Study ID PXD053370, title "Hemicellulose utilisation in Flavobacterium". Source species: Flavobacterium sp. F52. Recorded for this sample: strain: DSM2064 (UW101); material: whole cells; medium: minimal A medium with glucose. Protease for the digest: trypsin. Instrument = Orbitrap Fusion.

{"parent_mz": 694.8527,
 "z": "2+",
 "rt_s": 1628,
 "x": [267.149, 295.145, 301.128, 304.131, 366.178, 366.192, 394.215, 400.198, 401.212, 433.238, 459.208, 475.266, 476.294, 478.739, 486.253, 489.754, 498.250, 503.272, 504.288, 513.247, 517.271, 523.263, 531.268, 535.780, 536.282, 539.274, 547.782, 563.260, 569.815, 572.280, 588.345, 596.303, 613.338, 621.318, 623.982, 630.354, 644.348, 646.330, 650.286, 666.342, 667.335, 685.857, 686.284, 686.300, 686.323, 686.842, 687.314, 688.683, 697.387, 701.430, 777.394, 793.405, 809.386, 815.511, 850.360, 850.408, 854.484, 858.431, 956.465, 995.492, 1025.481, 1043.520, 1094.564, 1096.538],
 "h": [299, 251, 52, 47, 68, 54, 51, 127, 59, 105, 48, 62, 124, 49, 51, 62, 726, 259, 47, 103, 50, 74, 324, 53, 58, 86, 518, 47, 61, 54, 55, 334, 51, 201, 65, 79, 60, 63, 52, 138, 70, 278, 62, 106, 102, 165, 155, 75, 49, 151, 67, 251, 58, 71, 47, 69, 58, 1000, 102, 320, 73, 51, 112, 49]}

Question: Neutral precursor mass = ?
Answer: That works out to 1387.691 Da: (m/z − 1.00728) × 2.

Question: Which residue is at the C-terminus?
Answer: K, that is, lysine.

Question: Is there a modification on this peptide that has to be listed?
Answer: No reportable modification.

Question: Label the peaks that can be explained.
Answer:
433.238 y4
596.303 y5
858.431 y7
995.492 y8
498.250 y8^2
1094.564 y9
547.782 y9^2
621.318 y10^2
295.145 b2
394.215 b3
531.268 b4
793.405 b6
956.465 b7
478.739 b7^2
539.274 y9-17^2
1025.481 b8-18
513.247 b8-18^2
267.149 a2
503.272 a4
685.857 p-18^2
301.128 internal HY
400.198 internal VHY
563.260 internal HYVY

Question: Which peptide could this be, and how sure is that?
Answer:
* FFVHYVYSQAK | 99%

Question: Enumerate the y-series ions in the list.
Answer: y4, y5, y7, y8, y9 and y10.

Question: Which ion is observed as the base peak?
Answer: Identity of m/z 858.431: y7 - the last 7 residues (YVYSQAK), charge 1+.

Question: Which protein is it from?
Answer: Ferredoxin (NU08_0644, A0A444W2K8, Flavobacterium anhuiense), residues 172 to 182 (shared; other genes: 1).

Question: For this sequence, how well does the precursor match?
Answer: Calculated m/z: 694.8535; error: -1.2 ppm.